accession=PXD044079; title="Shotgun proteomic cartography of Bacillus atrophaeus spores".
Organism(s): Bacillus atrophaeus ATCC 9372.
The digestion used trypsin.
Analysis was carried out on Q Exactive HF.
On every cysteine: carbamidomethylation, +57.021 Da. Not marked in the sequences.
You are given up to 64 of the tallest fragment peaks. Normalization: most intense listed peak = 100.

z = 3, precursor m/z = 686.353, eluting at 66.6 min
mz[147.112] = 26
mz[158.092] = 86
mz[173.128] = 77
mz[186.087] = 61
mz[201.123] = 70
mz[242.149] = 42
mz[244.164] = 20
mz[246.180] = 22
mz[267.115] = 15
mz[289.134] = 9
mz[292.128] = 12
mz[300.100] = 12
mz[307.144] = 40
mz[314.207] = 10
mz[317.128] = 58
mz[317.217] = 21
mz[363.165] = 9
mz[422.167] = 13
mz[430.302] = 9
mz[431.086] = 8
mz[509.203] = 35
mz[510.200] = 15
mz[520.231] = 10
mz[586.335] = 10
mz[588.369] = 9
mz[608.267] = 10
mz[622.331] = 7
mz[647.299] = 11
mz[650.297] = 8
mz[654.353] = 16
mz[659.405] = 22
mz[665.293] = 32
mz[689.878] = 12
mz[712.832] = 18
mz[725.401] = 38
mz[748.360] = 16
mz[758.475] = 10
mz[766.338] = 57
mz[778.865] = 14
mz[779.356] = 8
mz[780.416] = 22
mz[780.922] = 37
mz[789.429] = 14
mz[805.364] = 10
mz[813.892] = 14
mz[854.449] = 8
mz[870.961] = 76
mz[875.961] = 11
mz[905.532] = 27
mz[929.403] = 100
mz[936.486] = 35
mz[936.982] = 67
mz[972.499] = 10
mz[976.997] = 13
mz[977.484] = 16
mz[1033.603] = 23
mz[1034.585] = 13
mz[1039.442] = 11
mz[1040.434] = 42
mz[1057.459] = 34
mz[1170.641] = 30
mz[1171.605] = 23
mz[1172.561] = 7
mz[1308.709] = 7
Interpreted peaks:
158.092,a2
870.961,y16++
936.982,y17++ M+1
186.087,b2
317.128,b3
725.401,y14++
780.922,y15-NH3++
936.486,y17++
905.532,y9
147.112,y1
1033.603,y10
780.416,y15-H2O++
659.405,y7
246.180,y2
317.217,y3
778.865,b14++
789.429,y15++
292.128,int(YQ)
689.878,y13++
300.100,b3-NH3
805.364,b15-H2O++
758.475,y8
588.369,y6
363.165,int(YQA)
289.134,a3
430.302,y4
Possible peptides:
- NAMYQAAHHQFVASALAVK (confidence 99%)
Mods: none | Chemical formula: C92H141N27O25S | Intensity explained: 45% | Cleavages seen: 15 of 18 | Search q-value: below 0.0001 | Source protein: Aryl-phospho-beta-d-glucosidase (BATR1942_17655, A0ABN3ZHN1) | Taxon: Bacillus atrophaeus | Neutral mass: 2056.037 Da
Another precursor seems to contribute: SIIQYTGVSDCK (2+, m/z 685.84): b2 201.123, y2 307.144, b3 314.207, y3 422.167, y4 509.203, y5 608.267, y6 665.293, y7 766.338, y8 929.403, y9 1057.459